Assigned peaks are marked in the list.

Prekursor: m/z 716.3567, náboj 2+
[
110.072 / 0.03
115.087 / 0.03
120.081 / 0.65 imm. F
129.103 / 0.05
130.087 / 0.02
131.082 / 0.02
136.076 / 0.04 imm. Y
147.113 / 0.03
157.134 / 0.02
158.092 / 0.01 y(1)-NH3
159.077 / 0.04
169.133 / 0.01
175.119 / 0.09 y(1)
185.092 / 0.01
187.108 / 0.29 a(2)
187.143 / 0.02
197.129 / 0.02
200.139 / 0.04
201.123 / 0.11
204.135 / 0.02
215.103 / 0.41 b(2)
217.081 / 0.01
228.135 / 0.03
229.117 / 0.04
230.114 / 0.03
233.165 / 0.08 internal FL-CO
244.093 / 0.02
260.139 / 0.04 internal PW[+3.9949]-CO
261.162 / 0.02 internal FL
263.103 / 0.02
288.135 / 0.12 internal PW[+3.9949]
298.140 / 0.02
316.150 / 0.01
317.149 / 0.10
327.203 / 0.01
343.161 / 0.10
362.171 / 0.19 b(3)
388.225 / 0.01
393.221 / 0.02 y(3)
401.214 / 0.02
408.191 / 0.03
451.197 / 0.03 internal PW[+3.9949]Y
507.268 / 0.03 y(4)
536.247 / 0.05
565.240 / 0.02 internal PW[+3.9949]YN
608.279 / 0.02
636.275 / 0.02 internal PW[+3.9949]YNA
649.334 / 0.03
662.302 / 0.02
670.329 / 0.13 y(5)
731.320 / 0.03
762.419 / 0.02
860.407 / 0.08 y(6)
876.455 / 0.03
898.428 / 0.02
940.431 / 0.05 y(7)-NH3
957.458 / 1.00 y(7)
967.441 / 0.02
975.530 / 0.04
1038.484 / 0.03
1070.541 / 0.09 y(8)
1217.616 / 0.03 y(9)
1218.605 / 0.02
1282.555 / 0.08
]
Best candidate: DVFLPW[+3.9949]YNAFR
Certainty: probable, 90%
Competing matches: n/a
Modified residues: oxidation to kynurenine on W6 | Molecular formula: C70H94N16O17 | Calculated monoisotopic mass: 1430.6983 Da | Error: +0.4 ppm | Intensity explained: 72% | Bond coverage: 8 of 10 | Order not shown by the fragments: D1-V2, A9-F10

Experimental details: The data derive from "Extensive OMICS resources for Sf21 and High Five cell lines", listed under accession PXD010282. The study covers Spodoptera frugiperda and Trichoplusia ni. Conditions of this sample: strain: Sf21; material: cells; extract: tryptic peptides, high pH reversed-phase prefractionated; method: MaxQuant Andromeda peak list, HCD FTMS. Protease: trypsin. Processing: isotope clusters collapsed and converted to charge 1; other peaks left as measured.